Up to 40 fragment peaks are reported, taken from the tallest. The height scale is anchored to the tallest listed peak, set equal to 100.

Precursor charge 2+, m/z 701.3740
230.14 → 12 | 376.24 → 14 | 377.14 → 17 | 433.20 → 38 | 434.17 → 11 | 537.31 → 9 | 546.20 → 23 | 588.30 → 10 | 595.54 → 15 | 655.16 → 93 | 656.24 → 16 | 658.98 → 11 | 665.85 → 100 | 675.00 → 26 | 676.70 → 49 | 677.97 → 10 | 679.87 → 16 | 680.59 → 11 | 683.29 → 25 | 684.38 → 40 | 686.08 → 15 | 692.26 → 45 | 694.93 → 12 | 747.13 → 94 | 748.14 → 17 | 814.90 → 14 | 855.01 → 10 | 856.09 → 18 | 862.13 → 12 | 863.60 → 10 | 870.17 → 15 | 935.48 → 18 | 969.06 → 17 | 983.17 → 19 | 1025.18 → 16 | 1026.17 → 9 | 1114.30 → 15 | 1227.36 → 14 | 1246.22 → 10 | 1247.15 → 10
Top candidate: [+229.1629]-FYDSGAIMLR
Probability: 0.99
PTMs: a TMT 6/10/11-plex tag on the N-terminus
Monoisotopic mass: 1400.7325 Da
Mass error: +0.7 ppm
Bond coverage: 7 of 9
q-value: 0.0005
Source protein: RUN domain-containing protein 3A (Rundc3a, O08576)
Residues: 155-164
Precursor neutral mass: 1400.733 Da
Fragment assignments:
747.13: y7
862.13: y8
1025.18: y9
377.14: b1
655.16: b3
870.17: b6
983.17: b7
1114.30: b8
1227.36: b9
692.26: prec-H2O^2
656.24: b3 iso1
748.14: y7 iso1
1026.17: y9 iso1

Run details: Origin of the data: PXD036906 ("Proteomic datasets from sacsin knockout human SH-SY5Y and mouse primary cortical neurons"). Species sampled: Mus musculus. Proteolysis was carried out with trypsin. Fragmentation: CID. Fragment m/z values are accurate only to about 0.5.